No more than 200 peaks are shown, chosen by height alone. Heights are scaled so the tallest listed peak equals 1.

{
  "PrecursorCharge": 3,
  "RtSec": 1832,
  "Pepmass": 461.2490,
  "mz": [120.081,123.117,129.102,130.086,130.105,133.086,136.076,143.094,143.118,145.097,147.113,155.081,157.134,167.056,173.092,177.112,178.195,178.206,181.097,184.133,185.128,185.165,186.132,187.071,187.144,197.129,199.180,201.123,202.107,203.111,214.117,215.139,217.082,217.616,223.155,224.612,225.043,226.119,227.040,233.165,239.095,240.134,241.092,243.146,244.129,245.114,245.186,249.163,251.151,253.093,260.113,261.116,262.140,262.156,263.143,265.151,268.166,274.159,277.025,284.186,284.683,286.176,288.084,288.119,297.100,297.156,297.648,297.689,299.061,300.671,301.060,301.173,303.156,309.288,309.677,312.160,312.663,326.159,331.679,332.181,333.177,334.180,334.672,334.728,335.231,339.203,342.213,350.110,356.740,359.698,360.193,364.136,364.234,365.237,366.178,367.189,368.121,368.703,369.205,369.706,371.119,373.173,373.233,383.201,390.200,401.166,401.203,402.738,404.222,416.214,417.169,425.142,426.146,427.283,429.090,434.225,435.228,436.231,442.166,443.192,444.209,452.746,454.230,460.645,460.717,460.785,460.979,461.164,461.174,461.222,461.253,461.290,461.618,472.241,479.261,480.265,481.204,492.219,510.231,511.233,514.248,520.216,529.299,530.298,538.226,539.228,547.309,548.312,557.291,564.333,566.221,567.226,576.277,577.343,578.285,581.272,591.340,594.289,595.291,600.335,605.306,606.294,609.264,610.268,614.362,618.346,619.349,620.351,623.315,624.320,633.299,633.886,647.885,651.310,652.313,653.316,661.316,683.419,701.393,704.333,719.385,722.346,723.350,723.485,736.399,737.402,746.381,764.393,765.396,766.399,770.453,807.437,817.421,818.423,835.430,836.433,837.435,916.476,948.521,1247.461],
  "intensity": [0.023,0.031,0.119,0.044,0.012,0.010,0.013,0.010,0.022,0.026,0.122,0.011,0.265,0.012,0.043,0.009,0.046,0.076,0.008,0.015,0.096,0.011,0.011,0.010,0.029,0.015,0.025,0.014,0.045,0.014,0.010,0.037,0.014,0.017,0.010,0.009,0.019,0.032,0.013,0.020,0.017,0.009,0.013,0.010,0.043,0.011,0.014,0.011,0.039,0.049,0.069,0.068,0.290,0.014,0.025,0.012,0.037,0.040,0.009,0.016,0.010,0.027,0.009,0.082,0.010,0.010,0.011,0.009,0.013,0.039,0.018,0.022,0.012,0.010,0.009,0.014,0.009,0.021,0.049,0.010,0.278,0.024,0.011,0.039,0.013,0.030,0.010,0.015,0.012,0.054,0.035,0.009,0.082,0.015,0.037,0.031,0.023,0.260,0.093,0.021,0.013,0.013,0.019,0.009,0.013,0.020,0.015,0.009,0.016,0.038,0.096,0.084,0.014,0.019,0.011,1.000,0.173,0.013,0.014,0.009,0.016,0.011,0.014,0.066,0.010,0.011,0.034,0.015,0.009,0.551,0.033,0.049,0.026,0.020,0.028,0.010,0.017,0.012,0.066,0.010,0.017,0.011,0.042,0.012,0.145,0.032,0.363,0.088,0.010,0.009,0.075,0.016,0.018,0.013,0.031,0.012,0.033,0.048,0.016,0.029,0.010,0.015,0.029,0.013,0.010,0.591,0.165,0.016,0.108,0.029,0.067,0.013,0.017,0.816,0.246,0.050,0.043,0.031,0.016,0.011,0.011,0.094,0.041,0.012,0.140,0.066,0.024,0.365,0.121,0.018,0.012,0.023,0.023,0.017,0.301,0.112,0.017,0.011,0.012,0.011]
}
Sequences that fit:
  ILHDDGIAITADK | 99%
Mods: none
Calculated monoisotopic mass: 1380.7249 Da
Precursor error: +0.2 ppm
Order not fixed by the main ion series: none
Annotation: 147.11 (y(1)), 262.14 (y(2)), 333.18 (y(3)), 434.23 (y(4)), 217.62 (y(4)^2), 547.31 (y(5)), 274.16 (y(5)^2), 618.35 (y(6)), 309.68 (y(6)^2), 578.29 (y(11)^2), 364.23 (b(3)), 479.26 (b(4)), 240.13 (b(4)^2), 594.29 (b(5)), 297.65 (b(5)^2), 651.31 (b(6)), 326.16 (b(6)^2), 764.39 (b(7)), 835.43 (b(8)), 948.52 (b(9)), 129.10 (y(1)-H2O), 130.09 (y(1)-NH3), 244.13 (y(2)-H2O), 245.11 (y(2)-NH3), 416.21 (y(4)-H2O), 529.30 (y(5)-H2O), 265.15 (y(5)-H2O^2), 600.34 (y(6)-H2O), 300.67 (y(6)-H2O^2), 576.28 (b(5)-H2O), 633.30 (b(6)-H2O), 746.38 (b(7)-H2O), 817.42 (b(8)-H2O), 199.18 (a(2)), 623.32 (a(6)), 736.40 (a(7)), 807.44 (a(8)), 145.10 (int. TA-CO), 155.08 (int. TA-H2O), 157.13 (int. IA-CO), 173.09 (int. TA), 185.13 (int. IA), 187.07 (int. AD), 187.14 (int. IT-CO), 197.13 (int. IT-H2O), 215.14 (int. IT), 223.16 (int. LH-CO), 251.15 (int. LH), 253.09 (int. HD), 268.17 (int. AIT-H2O), 286.18 (int. AIT), 288.08 (int. DDG), 288.12 (int. TAD), 366.18 (int. LHD), 368.12 (int. HDD), 401.17 (int. DDGI), 401.20 (int. ITAD), 425.14 (int. HDDG), 481.20 (int. LHDD), 130.11 (y(1)-H2O+i), 186.13 (int. IA+i), 263.14 (y(2)+i), 301.17 (y(6)-H2O^2+i), 334.18 (y(3)+i), 365.24 (b(3)+i), 426.15 (int. HDDG+i), 435.23 (y(4)+i), 436.23 (y(4)+2i), 480.27 (b(4)+i), 530.30 (y(5)-H2O+i), 548.31 (y(5)+i), 595.29 (b(5)+i), 619.35 (y(6)+i), 620.35 (y(6)+2i), 624.32 (a(6)+i), 652.31 (b(6)+i), 653.32 (b(6)+2i), 737.40 (a(7)+i), 765.40 (b(7)+i), 766.40 (b(7)+2i), 818.42 (b(8)-H2O+i), 836.43 (b(8)+i), 837.44 (b(8)+2i)

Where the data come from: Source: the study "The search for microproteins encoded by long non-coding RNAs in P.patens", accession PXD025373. Derived from Physcomitrium patens. Peptidomic mass spectrometry of the moss Physcomitrella patens was used to validate translation of small open reading frames predicted in long non-coding RNAs. Conditions of this sample: material: gametophore; extract: endogenous peptides. Which protease was used? None; the peptides were measured undigested. The instrument was Q Exactive HF, and the fragmentation method was HCD.